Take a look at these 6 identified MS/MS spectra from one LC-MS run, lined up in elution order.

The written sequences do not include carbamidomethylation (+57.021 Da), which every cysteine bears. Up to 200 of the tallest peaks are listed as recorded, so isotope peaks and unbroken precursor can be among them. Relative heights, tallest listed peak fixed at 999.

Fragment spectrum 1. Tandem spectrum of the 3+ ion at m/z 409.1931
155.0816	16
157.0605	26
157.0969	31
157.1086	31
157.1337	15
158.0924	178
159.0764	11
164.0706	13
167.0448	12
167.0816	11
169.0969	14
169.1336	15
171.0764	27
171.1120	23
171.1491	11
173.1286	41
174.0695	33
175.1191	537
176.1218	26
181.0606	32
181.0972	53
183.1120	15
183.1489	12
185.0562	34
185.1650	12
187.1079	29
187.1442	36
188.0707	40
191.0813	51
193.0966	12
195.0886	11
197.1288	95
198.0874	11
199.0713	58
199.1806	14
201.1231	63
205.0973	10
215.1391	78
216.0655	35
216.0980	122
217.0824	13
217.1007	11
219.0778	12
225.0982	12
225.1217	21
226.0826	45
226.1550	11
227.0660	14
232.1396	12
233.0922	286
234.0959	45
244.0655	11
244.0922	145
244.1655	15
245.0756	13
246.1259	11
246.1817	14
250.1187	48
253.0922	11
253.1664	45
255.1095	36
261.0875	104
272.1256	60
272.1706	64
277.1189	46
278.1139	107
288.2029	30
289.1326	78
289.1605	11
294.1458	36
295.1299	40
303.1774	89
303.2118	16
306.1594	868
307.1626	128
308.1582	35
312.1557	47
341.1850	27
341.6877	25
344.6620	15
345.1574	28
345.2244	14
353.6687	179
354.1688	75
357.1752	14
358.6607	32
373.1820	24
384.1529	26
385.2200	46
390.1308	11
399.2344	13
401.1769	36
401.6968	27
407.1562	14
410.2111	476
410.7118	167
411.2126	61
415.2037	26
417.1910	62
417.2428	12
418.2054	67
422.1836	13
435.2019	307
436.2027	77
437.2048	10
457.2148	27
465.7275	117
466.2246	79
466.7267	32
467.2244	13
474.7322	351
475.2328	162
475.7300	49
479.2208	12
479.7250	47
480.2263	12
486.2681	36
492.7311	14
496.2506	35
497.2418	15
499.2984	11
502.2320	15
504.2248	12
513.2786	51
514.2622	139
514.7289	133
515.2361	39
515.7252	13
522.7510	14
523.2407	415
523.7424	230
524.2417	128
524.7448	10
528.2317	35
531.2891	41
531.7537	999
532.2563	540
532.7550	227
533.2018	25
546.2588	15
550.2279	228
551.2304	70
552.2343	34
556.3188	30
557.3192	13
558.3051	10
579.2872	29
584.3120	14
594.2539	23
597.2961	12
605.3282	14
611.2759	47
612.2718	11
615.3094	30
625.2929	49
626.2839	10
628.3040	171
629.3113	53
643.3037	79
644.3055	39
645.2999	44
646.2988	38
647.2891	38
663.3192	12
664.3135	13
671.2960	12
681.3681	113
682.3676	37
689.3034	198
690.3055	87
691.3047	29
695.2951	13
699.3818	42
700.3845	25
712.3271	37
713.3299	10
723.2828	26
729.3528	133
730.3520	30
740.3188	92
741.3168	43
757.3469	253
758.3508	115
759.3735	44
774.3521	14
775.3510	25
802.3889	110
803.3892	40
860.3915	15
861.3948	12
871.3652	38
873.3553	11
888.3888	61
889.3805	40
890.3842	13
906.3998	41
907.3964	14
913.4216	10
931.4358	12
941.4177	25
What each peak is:
175.1191: y1
306.1594: y2
435.2019: y3
550.2279: y4
353.6687: y5^2
474.7322: y7^2
531.7537: y8^2
278.1139: b2
407.1562: b3
157.1086: y1-H2O
158.0924: y1-NH3
289.1326: y2-NH3
417.1910: y3-H2O
533.2018: y4-NH3
689.3034: y5-NH3
344.6620: y5-H2O^2
345.1574: y5-NH3^2
802.3889: y6-NH3
401.6968: y6-NH3^2
931.4358: y7-NH3
465.7275: y7-H2O^2
522.7510: y8-H2O^2
523.2407: y8-NH3^2
261.0875: b2-NH3
390.1308: b3-NH3
502.2320: b4-H2O
250.1187: a2
216.0980: int(NE-CO)
217.0824: int(DE-CO)
226.0826: int(NE-H2O)
227.0660: int(DE-H2O)
244.0922: int(NE)
245.0756: int(DE)
357.1752: int(NEI)
385.2200: int(IRD)
399.2344: int(EIR)
401.1769: int(RDE)
513.2786: int(NEIR)
514.2622: int(EIRD)
176.1218: y1 isotope
217.1007: int(NE-CO) isotope
307.1626: y2 isotope
354.1688: y5^2 isotope
436.2027: y3 isotope
437.2048: y3 2nd isotope
466.2246: y7-H2O^2 isotope
466.7267: y7-H2O^2 2nd isotope
467.2244: y7-H2O^2 3rd isotope
475.2328: y7^2 isotope
475.7300: y7^2 2nd isotope
523.7424: y8-NH3^2 isotope
524.2417: y8-NH3^2 2nd isotope
524.7448: y8-NH3^2 3rd isotope
532.2563: y8^2 isotope
532.7550: y8^2 2nd isotope
551.2304: y4 isotope
552.2343: y4 2nd isotope
690.3055: y5-NH3 isotope
691.3047: y5-NH3 2nd isotope
803.3892: y6-NH3 isotope
Possible identities:
  YNEIRDEMR	confident
PTMs: none
Formula: C50H80N16O18S

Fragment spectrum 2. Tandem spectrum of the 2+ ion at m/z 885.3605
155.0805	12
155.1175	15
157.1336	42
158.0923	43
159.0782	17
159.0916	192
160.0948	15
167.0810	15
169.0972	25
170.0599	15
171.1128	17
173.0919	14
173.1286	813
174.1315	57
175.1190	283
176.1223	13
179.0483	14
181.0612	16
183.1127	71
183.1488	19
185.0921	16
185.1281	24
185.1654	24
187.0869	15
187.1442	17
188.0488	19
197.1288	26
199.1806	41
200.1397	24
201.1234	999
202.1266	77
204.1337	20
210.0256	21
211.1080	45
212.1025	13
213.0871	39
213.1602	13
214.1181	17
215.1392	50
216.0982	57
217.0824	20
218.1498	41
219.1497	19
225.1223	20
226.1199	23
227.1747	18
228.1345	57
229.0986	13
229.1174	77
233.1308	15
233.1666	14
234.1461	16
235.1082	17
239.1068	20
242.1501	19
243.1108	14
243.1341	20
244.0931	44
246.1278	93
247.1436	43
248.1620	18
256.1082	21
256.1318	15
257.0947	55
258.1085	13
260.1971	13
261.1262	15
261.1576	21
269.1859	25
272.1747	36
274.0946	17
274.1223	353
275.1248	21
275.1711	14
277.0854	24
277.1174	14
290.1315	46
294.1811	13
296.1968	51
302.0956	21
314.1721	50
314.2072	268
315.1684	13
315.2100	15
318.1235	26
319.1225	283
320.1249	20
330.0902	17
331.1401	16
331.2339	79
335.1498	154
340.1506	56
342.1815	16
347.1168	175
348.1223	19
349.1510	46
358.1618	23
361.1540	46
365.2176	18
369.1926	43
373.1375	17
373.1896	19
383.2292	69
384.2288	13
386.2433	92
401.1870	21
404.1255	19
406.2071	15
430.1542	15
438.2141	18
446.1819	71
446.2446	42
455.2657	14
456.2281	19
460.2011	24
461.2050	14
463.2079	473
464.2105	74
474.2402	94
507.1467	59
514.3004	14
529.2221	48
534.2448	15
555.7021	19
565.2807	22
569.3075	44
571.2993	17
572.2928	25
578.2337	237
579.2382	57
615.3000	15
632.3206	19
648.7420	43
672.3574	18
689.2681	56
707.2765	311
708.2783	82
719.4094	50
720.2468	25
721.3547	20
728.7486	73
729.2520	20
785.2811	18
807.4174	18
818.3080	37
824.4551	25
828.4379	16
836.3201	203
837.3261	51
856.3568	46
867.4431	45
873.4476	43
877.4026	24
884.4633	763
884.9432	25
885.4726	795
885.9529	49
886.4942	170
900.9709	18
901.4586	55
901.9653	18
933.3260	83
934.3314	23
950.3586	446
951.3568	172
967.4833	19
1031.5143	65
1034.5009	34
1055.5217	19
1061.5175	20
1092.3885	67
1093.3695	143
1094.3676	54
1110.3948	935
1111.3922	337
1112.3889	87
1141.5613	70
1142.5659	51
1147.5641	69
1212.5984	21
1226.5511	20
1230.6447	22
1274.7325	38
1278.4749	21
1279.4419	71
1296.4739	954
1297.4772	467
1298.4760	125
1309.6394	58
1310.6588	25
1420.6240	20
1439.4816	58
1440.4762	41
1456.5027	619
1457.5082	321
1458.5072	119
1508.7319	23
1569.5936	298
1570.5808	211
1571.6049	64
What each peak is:
175.1190: y1
335.1498: y2
463.2079: y3
578.2337: y4
707.2765: y5
836.3201: y6
950.3586: y7
1110.3948: y8
555.7021: y8^2
1296.4739: y9
648.7420: y9^2
1456.5027: y10
728.7486: y10^2
1569.5936: y11
201.1234: b2
314.2072: b3
474.2402: b4
158.0923: y1-NH3
318.1235: y2-NH3
446.1819: y3-NH3
689.2681: y5-H2O
818.3080: y6-H2O
1092.3885: y8-H2O
1093.3695: y8-NH3
1279.4419: y9-NH3
1439.4816: y10-NH3
720.2468: y10-NH3^2
183.1127: b2-H2O
296.1968: b3-H2O
456.2281: b4-H2O
173.1286: a2
446.2446: a4
185.1654: int(VL-CO)
213.1602: int(VL)
216.0982: int(NE-CO)
244.0931: int(NE)
246.1278: int(LC-CO)
274.1223: int(LC)
319.1225: int(CW-CO)
347.1168: int(CW)
373.1375: int(NEE)
373.1896: int(VLC)
404.1255: int(CNE)
460.2011: int(LCW)
507.1467: int(CWC)
159.0916: imm. W
160.0948: imm. W isotope
174.1315: a2 isotope
176.1223: y1 isotope
202.1266: b2 isotope
275.1248: int(LC) isotope
315.2100: b3 isotope
320.1249: int(CW-CO) isotope
348.1223: int(CW) isotope
461.2050: int(LCW) isotope
464.2105: y3 isotope
579.2382: y4 isotope
708.2783: y5 isotope
729.2520: y10^2 isotope
837.3261: y6 isotope
951.3568: y7 isotope
1094.3676: y8-NH3 isotope
1111.3922: y8 isotope
1112.3889: y8 2nd isotope
1297.4772: y9 isotope
1298.4760: y9 2nd isotope
1440.4762: y10-NH3 isotope
1457.5082: y10 isotope
1458.5072: y10 2nd isotope
Possible identities:
  TVLCWCNEEDQCR	confident
PTMs: only the fixed ones
Formula: C70H108N22O26S3

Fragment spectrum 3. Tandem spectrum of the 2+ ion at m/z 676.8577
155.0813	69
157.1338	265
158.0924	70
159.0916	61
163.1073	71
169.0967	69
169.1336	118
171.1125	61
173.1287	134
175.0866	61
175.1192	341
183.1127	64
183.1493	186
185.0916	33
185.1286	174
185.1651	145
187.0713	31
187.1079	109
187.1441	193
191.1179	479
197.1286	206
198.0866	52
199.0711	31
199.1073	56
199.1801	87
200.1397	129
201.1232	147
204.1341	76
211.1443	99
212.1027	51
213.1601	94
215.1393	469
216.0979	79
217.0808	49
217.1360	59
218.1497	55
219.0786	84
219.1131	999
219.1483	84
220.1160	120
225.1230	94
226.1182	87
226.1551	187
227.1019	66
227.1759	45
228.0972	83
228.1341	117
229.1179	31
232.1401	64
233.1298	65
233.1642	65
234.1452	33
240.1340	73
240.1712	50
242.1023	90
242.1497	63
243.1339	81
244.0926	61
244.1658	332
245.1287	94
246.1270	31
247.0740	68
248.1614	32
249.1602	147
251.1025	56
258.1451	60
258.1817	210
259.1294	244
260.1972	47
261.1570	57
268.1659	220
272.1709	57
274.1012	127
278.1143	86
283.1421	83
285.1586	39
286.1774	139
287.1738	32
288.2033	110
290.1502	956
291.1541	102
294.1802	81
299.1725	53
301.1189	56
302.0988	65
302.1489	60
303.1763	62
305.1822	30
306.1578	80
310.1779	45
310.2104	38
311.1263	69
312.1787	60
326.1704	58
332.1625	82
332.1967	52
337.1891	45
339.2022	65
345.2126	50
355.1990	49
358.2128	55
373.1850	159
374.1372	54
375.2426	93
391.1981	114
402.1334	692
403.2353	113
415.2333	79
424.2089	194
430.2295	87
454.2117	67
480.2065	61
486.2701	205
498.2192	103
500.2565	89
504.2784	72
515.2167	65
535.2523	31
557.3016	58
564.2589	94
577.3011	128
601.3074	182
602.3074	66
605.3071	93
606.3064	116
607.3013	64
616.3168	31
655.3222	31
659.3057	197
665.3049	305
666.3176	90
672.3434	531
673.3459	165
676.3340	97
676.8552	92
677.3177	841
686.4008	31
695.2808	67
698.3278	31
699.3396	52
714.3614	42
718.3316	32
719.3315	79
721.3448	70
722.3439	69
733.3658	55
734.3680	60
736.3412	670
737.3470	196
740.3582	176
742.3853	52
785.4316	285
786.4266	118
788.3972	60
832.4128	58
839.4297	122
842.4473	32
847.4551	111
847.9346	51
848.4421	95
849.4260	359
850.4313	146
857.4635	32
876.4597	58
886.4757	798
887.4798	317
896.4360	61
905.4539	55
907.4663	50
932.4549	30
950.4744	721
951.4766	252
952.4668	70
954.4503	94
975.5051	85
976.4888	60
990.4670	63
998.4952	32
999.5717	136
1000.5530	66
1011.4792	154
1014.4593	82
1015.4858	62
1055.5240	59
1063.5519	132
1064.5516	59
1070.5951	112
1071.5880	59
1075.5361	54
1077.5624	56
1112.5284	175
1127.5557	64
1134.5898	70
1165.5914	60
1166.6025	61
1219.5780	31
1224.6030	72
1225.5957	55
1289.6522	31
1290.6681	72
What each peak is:
175.1192: y1
232.1401: y2
303.1763: y3
564.2589: y5
665.3049: y6
736.3412: y7
849.4260: y8
950.4744: y9
1063.5519: y10
1134.5898: y11
219.1131: b2
290.1502: b3
403.2353: b4
504.2784: b5
158.0924: y1-NH3
500.2565: y5-CH4SO
601.3074: y6-CH4SO
672.3434: y7-CH4SO
718.3316: y7-H2O
785.4316: y8-CH4SO
932.4549: y9-H2O
1070.5951: y11-CH4SO
486.2701: b5-H2O
886.4757: b9-NH3
191.1179: a2
375.2426: a4
676.8552: parent^2
268.1659: int(AIT-H2O)
286.1774: int(AIT)
332.1967: int(FAI)
220.1160: b2 isotope
291.1541: b3 isotope
602.3074: y6-CH4SO isotope
673.3459: y7-CH4SO isotope
737.3470: y7 isotope
850.4313: y8 isotope
887.4798: b9-NH3 isotope
951.4766: y9 isotope
1064.5516: y10 isotope
Possible identities:
  AFAITIATNM[+15.9949]AGR	confident
PTMs: oxidation on M10
Formula: C58H97N17O18S

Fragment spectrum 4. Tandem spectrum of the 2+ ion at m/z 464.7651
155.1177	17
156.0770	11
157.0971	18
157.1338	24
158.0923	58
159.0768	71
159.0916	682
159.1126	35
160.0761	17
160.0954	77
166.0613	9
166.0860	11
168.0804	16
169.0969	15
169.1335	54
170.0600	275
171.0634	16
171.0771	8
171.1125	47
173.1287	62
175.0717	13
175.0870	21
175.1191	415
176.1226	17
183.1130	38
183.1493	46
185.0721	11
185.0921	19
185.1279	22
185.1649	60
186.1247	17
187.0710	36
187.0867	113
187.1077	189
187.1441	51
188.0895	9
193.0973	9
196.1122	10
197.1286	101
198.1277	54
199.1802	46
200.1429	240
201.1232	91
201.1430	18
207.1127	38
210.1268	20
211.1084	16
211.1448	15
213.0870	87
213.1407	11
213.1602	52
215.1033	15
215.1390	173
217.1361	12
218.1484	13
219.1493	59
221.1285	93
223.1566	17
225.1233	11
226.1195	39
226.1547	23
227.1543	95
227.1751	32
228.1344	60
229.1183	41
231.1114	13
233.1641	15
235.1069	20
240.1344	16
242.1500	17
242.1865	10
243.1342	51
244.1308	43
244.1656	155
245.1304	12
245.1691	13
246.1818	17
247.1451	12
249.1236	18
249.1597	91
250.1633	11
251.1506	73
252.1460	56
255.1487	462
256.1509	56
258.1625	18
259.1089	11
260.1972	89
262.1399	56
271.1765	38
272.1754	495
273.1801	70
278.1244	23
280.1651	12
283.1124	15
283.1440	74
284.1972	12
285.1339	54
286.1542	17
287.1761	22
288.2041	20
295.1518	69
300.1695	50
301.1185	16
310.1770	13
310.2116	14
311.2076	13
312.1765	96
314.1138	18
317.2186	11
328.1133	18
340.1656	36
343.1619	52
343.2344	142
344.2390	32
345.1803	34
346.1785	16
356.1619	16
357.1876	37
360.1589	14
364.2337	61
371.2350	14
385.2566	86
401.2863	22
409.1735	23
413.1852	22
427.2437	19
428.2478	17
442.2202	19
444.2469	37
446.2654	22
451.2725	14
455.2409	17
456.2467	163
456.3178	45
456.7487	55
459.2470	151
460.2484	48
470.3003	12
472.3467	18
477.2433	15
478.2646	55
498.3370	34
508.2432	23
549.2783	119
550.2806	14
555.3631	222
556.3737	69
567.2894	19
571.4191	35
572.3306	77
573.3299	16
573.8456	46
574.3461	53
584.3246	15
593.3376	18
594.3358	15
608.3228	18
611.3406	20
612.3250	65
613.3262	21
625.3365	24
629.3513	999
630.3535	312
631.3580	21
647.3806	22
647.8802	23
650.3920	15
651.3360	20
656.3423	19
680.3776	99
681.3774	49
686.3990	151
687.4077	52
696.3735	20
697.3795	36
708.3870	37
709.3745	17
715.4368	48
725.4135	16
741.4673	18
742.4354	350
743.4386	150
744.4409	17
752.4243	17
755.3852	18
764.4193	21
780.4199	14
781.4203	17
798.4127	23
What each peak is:
175.1191: y1
312.1765: y2
459.2470: y3
572.3306: y4
629.3513: y5
742.4354: y6
300.1695: b2
357.1876: b3
158.0923: y1-NH3
295.1518: y2-NH3
442.2202: y3-NH3
612.3250: y5-NH3
725.4135: y6-NH3
272.1754: a2
456.2467: parent-NH3^2
284.1972: int(LGL)
455.2409: int(GLFH)
159.0916: imm. W
160.0954: imm. W isotope
176.1226: y1 isotope
273.1801: a2 isotope
456.7487: parent-NH3^2 isotope
460.2484: y3 isotope
573.3299: y4 isotope
613.3262: y5-NH3 isotope
630.3535: y5 isotope
631.3580: y5 2nd isotope
743.4386: y6 isotope
744.4409: y6 2nd isotope
Possible identities:
  WLGLFHR	confident
PTMs: none
Formula: C46H65N13O8

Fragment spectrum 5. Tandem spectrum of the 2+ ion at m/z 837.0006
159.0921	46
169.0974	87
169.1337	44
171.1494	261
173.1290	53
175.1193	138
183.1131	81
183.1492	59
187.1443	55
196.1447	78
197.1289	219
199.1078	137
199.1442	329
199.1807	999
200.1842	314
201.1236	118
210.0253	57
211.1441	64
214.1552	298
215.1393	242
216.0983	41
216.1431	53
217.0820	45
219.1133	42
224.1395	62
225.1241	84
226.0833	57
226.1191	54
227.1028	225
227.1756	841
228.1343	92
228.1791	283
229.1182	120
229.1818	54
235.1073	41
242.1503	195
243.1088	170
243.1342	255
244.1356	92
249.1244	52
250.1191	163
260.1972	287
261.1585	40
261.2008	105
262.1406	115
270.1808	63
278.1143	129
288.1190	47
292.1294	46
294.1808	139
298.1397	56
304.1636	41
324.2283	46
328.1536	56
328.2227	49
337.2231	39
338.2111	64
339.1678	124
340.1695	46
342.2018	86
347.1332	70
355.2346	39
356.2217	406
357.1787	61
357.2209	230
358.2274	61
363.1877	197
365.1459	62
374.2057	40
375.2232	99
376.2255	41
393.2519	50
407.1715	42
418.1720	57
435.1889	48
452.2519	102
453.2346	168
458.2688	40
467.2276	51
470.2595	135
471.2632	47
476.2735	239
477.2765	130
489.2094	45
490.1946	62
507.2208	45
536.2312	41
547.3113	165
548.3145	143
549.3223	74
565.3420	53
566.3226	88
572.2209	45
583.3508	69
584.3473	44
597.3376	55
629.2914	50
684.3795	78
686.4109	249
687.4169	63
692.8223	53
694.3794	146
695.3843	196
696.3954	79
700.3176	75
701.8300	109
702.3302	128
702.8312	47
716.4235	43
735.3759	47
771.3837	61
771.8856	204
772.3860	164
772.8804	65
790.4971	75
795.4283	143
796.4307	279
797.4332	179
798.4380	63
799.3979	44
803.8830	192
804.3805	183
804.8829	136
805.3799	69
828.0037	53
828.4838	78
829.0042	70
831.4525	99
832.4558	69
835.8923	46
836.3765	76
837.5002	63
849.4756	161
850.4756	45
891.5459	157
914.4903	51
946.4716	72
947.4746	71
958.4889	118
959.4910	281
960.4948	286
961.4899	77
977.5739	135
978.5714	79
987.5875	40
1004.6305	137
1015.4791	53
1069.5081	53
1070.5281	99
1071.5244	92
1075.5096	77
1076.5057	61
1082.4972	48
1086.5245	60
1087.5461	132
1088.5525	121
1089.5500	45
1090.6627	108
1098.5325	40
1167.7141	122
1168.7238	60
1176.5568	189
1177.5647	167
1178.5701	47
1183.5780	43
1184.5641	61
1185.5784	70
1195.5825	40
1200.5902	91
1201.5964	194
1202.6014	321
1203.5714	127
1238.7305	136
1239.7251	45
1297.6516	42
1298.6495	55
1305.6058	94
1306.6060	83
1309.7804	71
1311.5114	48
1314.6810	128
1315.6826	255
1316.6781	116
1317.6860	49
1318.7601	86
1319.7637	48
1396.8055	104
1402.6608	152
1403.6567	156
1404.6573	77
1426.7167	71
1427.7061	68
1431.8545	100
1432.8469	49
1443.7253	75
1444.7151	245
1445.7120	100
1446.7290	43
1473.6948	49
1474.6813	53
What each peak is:
262.1406: y2
363.1877: y3
476.2735: y4
686.4109: y6
849.4756: y7
977.5739: y8
1090.6627: y9
1318.7601: y11
1431.8545: y12
716.4235: y12^2
242.1503: b2
355.2346: b3
470.2595: b4
583.3508: b5
987.5875: b8
458.2688: y4-H2O
831.4525: y7-H2O
224.1395: b2-H2O
225.1241: b2-NH3
337.2231: b3-H2O
338.2111: b3-NH3
452.2519: b4-H2O
453.2346: b4-NH3
565.3420: b5-H2O
566.3226: b5-NH3
214.1552: a2
828.0037: parent-H2O^2
828.4838: parent-NH3^2
471.2632: b4 isotope
477.2765: y4 isotope
687.4169: y6 isotope
832.4558: y7-H2O isotope
850.4756: y7 isotope
978.5714: y8 isotope
1319.7637: y11 isotope
1432.8469: y12 isotope
Possible identities:
  QIIDLIKYPIITDK	confident
PTMs: none
Formula: C79H133N17O22

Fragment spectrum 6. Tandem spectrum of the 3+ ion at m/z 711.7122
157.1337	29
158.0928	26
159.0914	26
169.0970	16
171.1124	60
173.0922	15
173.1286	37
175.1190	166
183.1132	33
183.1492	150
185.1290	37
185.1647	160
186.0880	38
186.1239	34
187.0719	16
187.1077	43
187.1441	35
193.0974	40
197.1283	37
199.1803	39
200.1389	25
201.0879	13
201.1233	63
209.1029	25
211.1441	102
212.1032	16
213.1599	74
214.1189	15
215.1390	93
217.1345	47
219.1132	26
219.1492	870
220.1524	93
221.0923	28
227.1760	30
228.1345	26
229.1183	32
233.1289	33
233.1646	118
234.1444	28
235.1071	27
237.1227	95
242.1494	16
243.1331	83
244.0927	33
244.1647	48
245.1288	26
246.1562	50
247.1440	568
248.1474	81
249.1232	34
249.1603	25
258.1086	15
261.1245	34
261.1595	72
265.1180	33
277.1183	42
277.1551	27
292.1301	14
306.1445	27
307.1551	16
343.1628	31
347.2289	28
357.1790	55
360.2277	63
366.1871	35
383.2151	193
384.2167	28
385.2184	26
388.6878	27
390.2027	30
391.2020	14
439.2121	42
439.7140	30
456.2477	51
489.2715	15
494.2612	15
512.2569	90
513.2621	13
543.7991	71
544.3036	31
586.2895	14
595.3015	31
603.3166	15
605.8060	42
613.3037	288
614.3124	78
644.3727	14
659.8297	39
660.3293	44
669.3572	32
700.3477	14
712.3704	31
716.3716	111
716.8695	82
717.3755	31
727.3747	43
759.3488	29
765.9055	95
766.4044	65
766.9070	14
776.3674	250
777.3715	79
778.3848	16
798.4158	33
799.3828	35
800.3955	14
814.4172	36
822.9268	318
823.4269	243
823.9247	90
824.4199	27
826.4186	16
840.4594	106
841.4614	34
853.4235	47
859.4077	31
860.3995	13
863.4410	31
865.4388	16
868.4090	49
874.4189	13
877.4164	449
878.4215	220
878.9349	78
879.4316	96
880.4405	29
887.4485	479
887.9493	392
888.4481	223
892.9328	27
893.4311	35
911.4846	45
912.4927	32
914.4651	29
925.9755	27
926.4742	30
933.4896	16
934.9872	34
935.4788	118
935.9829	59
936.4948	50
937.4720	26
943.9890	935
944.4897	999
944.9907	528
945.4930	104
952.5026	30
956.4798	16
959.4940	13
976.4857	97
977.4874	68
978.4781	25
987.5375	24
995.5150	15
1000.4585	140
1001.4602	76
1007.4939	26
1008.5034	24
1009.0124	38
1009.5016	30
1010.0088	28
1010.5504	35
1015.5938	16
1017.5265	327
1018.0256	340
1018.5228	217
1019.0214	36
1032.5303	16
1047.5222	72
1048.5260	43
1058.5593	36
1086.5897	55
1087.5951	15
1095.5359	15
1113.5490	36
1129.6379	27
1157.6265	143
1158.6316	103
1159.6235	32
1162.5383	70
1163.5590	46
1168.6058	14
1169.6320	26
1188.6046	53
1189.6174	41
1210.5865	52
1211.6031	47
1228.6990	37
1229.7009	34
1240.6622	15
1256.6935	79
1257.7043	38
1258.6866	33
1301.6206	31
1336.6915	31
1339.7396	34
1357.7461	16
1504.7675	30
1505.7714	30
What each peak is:
175.1190: y1
246.1562: y2
383.2151: y3
512.2569: y4
613.3037: y5
307.1551: y5^2
776.3674: y6
388.6878: y6^2
877.4164: y7
439.2121: y7^2
976.4857: y8
1047.5222: y9
1162.5383: y10
659.8297: y11^2
716.3716: y12^2
765.9055: y13^2
822.9268: y14^2
887.4485: y15^2
943.9890: y16^2
1017.5265: y17^2
247.1440: b2
360.2277: b3
489.2715: b4
603.3166: b5
1086.5897: b9
543.7991: b9^2
1157.6265: b10
1256.6935: b11
1357.7461: b12
158.0928: y1-NH3
366.1871: y3-NH3
759.3488: y6-NH3
859.4077: y7-H2O
1301.6206: y11-NH3
814.4172: y14-NH3^2
878.9349: y15-NH3^2
934.9872: y16-H2O^2
1009.0124: y17-NH3^2
586.2895: b5-NH3
1339.7396: b12-H2O
935.4788: b16-H2O^2
219.1492: a2
1129.6379: a10
1228.6990: a11
171.1124: int(AV)
173.1286: int(VT-CO)
183.1132: int(VT-H2O)
185.1647: int(VI-CO)
186.1239: int(NV-CO)
187.0719: int(DA)
201.1233: int(VT)
209.1029: int(HA)
213.1599: int(VI)
214.1189: int(NV)
215.1390: int(LE-CO)
233.1646: int(FL-CO)
237.1227: int(TY-CO)
243.1331: int(LE)
244.0927: int(EN)
261.1595: int(FL)
265.1180: int(TY)
343.1628: int(ENV)
357.1790: int(LEN)
385.2184: int(IRD)
390.2027: int(FLE)
456.2477: int(LENV)
220.1524: a2 isotope
248.1474: b2 isotope
384.2167: y3 isotope
391.2020: int(FLE) isotope
439.7140: y7^2 isotope
513.2621: y4 isotope
544.3036: b9^2 isotope
614.3124: y5 isotope
660.3293: y11^2 isotope
716.8695: y12^2 isotope
717.3755: y12^2 2nd isotope
766.4044: y13^2 isotope
766.9070: y13^2 2nd isotope
777.3715: y6 isotope
823.4269: y14^2 isotope
823.9247: y14^2 2nd isotope
824.4199: y14^2 3rd isotope
878.4215: y7 isotope
879.4316: y15-NH3^2 isotope
887.9493: y15^2 isotope
888.4481: y15^2 2nd isotope
935.9829: b16-H2O^2 isotope
944.4897: y16^2 isotope
944.9907: y16^2 2nd isotope
945.4930: y16^2 3rd isotope
977.4874: y8 isotope
1018.0256: y17^2 isotope
1018.5228: y17^2 2nd isotope
1019.0214: y17^2 3rd isotope
1048.5260: y9 isotope
1087.5951: b9 isotope
1158.6316: b10 isotope
1229.7009: a11 isotope
1257.7043: b11 isotope
Possible identities:
  VFLENVIRDAVTYTEHAR	confident
PTMs: none
Formula: C95H149N27O29

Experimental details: Proteolytic enzyme: trypsin. Instrument for these spectra: Q Exactive.